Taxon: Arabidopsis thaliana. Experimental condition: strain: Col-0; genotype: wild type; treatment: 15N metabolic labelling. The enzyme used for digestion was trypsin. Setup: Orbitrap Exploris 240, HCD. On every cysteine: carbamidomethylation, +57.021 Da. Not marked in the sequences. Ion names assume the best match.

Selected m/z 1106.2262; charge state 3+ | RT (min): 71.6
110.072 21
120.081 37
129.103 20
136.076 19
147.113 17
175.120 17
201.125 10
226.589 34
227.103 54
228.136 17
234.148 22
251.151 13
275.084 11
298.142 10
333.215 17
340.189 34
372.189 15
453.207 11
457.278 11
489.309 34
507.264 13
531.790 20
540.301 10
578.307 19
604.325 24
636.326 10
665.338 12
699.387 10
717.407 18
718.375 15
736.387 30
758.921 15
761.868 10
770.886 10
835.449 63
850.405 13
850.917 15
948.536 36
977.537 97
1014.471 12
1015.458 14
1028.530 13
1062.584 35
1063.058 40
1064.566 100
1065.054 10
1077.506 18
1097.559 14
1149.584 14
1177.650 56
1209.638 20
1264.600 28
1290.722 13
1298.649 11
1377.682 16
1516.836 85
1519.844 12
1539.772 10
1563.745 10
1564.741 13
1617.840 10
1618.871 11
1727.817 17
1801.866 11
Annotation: 110.072 [H immonium]; 120.081 [F immonium]; 129.103 [y1-H2O]; 136.076 [Y immonium]; 147.113 [y1]; 201.125 [int(LS)]; 227.103 [int(PE)]; 228.136 [b2]; 234.148 [y2]; 275.084 [int(NC)]; 333.215 [y3]; 340.189 [int(PEI)]; 489.309 [y5]; 507.264 [b5]; 531.790 [b11²⁺]; 540.301 [int(PEILS)]; 578.307 [b6]; 604.325 [y6]; 665.338 [b7]; 717.407 [y7]; 718.375 [b8-H2O]; 736.387 [b8]; 758.921 [y14²⁺]; 761.868 [b15-NH3²⁺]; 835.449 [b9]; 850.405 [b16²⁺]; 948.536 [b10]; 977.537 [y9]; 1062.584 [b11]; 1064.566 [y10]; 1177.650 [y11]; 1209.638 [b12]; 1290.722 [y12]; 1516.836 [y14]; 1539.772 [b15]
Candidates:
1. VQAHAASAVLNFSENCTPEILSPYLDGVVSK (firm)
Modifications: only the fixed ones | Mass error: +3.7 ppm | Measured neutral mass: 3315.657 Da | Residues whose order the peaks leave open: V1-Q2, A3-A5, S13-N15, P18-E19, P23-Y24, G27-V28